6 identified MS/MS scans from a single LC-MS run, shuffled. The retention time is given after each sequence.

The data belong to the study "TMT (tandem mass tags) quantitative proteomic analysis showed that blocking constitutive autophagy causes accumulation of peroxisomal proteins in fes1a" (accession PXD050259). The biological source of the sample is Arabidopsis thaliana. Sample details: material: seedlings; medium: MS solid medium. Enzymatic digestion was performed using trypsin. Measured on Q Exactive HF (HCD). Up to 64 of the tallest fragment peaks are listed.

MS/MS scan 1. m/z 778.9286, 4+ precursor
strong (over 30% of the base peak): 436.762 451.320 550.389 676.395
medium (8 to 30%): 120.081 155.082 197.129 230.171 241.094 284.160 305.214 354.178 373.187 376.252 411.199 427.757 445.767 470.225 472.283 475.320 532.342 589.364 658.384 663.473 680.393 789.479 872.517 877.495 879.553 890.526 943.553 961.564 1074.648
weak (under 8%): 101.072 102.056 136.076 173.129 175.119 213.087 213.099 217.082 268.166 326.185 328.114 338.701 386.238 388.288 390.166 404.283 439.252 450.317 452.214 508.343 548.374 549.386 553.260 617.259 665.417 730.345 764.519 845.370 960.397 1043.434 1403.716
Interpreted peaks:
  451.320 y1 +K[+304.2071]
  550.389 y2 +V
  663.473 y3 +I
  764.519 y4 +T
  879.553 y5 +D
  376.252 b1 +[+304.2071]-A
  475.320 b2 +V
  532.342 b3 +G
  589.364 b4 +G
  676.395 b5 +S
  789.479 b6 +L
  890.526 b7 +T
  961.564 b8 +A
  1074.648 b9 +I
  658.384 b5-H2O
  872.517 b7-H2O
  943.553 b8-H2O
  155.082 int PG
  217.082 int DT
  268.166 int IPG
  470.225 int PGLSD
  617.259 int PGLSDM[+15.9949]
  305.214 tag ion
Candidates, best first:
1. [+304.2071]-AVGGSLTAIPGLSDM[+15.9949]IDDTVDTIVK[+304.2071]: 98%
Elution time: 78.9 minutes

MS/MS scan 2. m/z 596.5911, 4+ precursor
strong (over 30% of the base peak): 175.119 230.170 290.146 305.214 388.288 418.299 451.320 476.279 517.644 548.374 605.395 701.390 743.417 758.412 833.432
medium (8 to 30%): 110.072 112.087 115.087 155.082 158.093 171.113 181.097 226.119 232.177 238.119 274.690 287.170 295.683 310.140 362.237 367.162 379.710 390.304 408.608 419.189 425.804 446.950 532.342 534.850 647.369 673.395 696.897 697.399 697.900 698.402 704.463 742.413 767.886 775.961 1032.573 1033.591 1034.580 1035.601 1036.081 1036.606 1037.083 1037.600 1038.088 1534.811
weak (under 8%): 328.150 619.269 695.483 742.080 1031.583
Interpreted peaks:
  175.119 y1 +R
  408.608 y5^3+
  446.950 y6^3+ +D
  775.961 y8^2+ +PD
  517.644 y8^3+
  418.299 b1 +[+304.2071]-L
  532.342 b2 +N
  647.369 b3 +D
  833.432 b5 +AD
  158.093 y1-NH3
  390.304 a1
  112.087 imm(R-NH3)
  305.214 tag ion
Candidates, best first:
1. [+304.2071]-LNDADPDDK[+304.2071]PSK[+304.2071]R: 99%
Probably mixed in: [+304.2071]-GNPQGPTEVGPK[+304.2071] (3+), giving y1 451.320, b2 476.279, y2 548.374, y3 605.395, b4 701.390, y4 704.463, b5 758.412
Elution time: 33.1 minutes

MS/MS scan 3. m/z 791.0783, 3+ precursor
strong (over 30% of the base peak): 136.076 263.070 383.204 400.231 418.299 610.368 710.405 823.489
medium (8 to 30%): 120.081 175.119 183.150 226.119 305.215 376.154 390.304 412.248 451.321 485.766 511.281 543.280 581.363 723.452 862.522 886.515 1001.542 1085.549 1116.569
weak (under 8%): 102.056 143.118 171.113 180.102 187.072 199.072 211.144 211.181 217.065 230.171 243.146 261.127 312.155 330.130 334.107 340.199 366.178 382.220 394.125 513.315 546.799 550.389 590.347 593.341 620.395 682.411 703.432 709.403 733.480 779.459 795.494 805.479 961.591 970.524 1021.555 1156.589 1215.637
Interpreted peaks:
  175.119 y1 +R
  400.231 y3 +PQ
  513.315 y4 +I
  610.368 y5 +P
  723.452 y6 +I
  886.515 y7 +Y
  1001.542 y8 +D
  1116.569 y9 +D
  1215.637 y10 +V
  418.299 b1 +[+304.2071]-I
  581.363 b2 +Y
  710.405 b3 +E
  823.489 b4 +L
  970.524 b5 +M[+15.9949]
  1085.549 b6 +D
  1156.589 b7 +A
  382.220 y3-H2O
  383.204 y3-NH3
  593.341 y5-NH3
  805.479 b4-H2O
  1021.555 b6-CH4SO
  390.304 a1
  682.411 a3
  795.494 a4
  143.118 int AV-CO
  171.113 int AV
  183.150 int IP-CO
  187.072 int DA
  211.144 int IP
  226.119 int PQ
  261.127 int LM[+15.9949]
  263.070 int M[+15.9949]D
  330.130 int VDD
  334.107 int M[+15.9949]DA
  376.154 int LM[+15.9949]D
  394.125 int DDY
  102.056 imm(E)
  136.076 imm(Y)
  305.215 tag ion
Candidates, best first:
1. [+304.2071]-IYELM[+15.9949]DAVDDYIPIPQR: 99%
Elution time: 78.6 minutes

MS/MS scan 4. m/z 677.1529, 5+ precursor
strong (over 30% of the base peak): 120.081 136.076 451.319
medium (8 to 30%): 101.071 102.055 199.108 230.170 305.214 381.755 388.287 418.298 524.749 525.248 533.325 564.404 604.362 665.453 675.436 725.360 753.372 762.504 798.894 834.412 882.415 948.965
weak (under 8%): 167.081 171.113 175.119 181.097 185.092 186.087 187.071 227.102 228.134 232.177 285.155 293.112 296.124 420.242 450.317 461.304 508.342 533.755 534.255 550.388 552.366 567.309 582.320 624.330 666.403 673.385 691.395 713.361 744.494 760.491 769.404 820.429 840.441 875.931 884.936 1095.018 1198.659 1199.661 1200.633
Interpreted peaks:
  451.319 y1 +K[+304.2071]
  564.404 y2 +I
  665.453 y3 +T
  762.504 y4 +P
  381.755 y4^2+
  418.298 b1 +[+304.2071]-I
  533.325 b2 +D
  604.362 b3 +A
  691.395 b4 +S
  820.429 b5 +E
  725.360 b10^2+
  798.894 b11^2+ +F
  834.412 b12^2+ +A
  884.936 b13^2+ +T
  948.965 b14^2+ +Q
  1095.018 b16^2+ +YE
  744.494 y4-H2O
  673.385 b4-H2O
  875.931 b13-H2O^2+
  171.113 int PT-CO
  181.097 int PT-H2O
  186.087 int QG
  187.071 int DA
  199.108 int PT
  228.134 int VQ
  285.155 int VQG
  293.112 int YE
  101.071 imm(Q)
  102.055 imm(E)
  120.081 imm(F)
  136.076 imm(Y)
  305.214 tag ion
Candidates, best first:
1. [+304.2071]-IDASEETNREFATQYEVQGFPTIK[+304.2071]: 99%
Elution time: 74.2 minutes

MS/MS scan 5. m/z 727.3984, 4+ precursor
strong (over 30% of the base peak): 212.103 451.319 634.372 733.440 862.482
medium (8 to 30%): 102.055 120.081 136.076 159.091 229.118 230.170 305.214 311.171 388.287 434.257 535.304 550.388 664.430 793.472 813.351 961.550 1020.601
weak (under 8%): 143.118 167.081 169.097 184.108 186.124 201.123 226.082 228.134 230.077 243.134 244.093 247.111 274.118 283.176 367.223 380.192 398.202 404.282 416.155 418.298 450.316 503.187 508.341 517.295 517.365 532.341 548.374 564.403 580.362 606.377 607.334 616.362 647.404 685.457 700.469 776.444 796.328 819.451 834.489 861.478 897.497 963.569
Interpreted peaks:
  451.319 y1 +K[+304.2071]
  550.388 y2 +V
  664.430 y3 +N
  793.472 y4 +E
  963.569 y6 +GL
  1020.601 y7 +G
  434.257 b1 +[+304.2071]-E
  535.304 b2 +T
  634.372 b3 +V
  733.440 b4 +V
  862.482 b5 +E
  961.550 b6 +V
  647.404 y3-NH3
  776.444 y4-NH3
  517.295 b2-H2O
  616.362 b3-H2O
  606.377 a3
  834.489 a5
  184.108 int PN-CO
  201.123 int TV
  212.103 int PN
  226.082 int EN-H2O
  228.134 int IGG
  229.118 int VE
  230.077 int ND
  243.134 int LE
  244.093 int EN
  274.118 int SW
  311.171 int VPN
  398.202 int PNVS
  416.155 int WND
  503.187 int SWND
  102.055 imm(E)
  159.091 imm(W)
  305.214 tag ion
Candidates, best first:
1. [+304.2071]-ETVVEVPNVSWNDIGGLENVK[+304.2071]: 99%
Elution time: 77.3 minutes

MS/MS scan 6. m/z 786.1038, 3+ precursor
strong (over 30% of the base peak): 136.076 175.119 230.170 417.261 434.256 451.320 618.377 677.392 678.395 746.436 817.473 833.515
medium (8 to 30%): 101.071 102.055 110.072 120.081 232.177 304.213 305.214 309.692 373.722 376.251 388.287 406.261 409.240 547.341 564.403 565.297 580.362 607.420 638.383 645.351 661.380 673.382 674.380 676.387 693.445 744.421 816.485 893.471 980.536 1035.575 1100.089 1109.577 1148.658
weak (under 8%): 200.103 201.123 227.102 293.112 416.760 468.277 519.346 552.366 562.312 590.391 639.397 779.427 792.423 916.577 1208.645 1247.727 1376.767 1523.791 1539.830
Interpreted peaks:
  175.119 y1 +R
  607.420 y2 +K[+304.2071]
  304.213 y2^2+
  833.515 y4 +PE
  417.261 y4^2+
  1035.575 y6 +SD
  1148.658 y7 +L
  1247.727 y8 +V
  1376.767 y9 +E
  1539.830 y10 +Y
  434.256 b1 +[+304.2071]-E
  547.341 b2 +L
  618.377 b3 +A
  746.436 b4 +Q
  817.473 b5 +A
  980.536 b6 +Y
  1109.577 b7 +E
  1208.645 b8 +V
  1523.791 b11 +LSD
  816.485 y4-NH3
  406.261 a1
  519.346 a2
  200.103 int AQ
  201.123 int LS
  227.102 int PE
  293.112 int YE
  101.071 imm(Q)
  102.055 imm(E)
  136.076 imm(Y)
  305.214 tag ion
Candidates, best first:
1. [+304.2071]-ELAQAYEVLSDPEK[+304.2071]R: 99%
Elution time: 74.2 minutes